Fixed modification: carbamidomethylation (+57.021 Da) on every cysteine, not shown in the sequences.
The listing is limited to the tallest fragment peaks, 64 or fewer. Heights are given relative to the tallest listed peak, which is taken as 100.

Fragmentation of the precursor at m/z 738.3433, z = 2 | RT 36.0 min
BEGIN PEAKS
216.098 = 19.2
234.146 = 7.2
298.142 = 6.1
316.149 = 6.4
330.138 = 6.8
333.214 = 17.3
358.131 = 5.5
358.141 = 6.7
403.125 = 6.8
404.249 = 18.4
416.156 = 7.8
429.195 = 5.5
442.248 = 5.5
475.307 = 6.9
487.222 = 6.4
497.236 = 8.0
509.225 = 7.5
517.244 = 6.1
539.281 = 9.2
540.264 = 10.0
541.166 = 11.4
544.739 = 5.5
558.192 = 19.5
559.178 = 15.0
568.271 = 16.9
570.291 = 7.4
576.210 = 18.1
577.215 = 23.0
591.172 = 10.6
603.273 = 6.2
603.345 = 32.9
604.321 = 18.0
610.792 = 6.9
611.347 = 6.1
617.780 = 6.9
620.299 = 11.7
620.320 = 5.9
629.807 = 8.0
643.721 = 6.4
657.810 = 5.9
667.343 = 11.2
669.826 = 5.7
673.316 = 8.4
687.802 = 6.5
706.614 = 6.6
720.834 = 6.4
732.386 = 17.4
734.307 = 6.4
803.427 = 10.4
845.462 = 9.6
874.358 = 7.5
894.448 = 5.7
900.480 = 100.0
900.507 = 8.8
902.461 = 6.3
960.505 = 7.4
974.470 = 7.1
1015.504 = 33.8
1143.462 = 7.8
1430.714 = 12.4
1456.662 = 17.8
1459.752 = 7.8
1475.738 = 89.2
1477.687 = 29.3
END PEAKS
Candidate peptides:
* MSQNDPAEQAAVSK 0.99
Formula: C59H98N18O24S
Precursor error: -0.1 ppm
Explained intensity: 41%
Bonds covered: 8 of 13
Precursor neutral mass: 1474.672 Da
Stretches of unproven order: M1-N4, Q9-A10, S13-K14
What each peak is: 234.146 [y2], 333.214 [y3], 404.249 [y4], 603.345 [y6], 732.386 [y7], 803.427 [y8], 900.480 [y9], 1015.504 [y10], 576.210 [b5], 1143.462 [b11], 620.299 [y12-H2O++], 558.192 [b5-H2O], 559.178 [b5-NH3], 298.142 [int(PAE)], 330.138 [int(SQN)], 497.236 [int(PAEQA)], 568.271 [int(PAEQAA)]

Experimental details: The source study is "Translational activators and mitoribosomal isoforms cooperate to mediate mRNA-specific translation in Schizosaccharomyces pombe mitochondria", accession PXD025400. The origin of the sample is Schizosaccharomyces pombe 927. Recorded for this sample: material: mitochondria; extract: anti-cMyc immunoprecipitate. Digestion of the proteins employed trypsin. MS used: timsTOF Pro.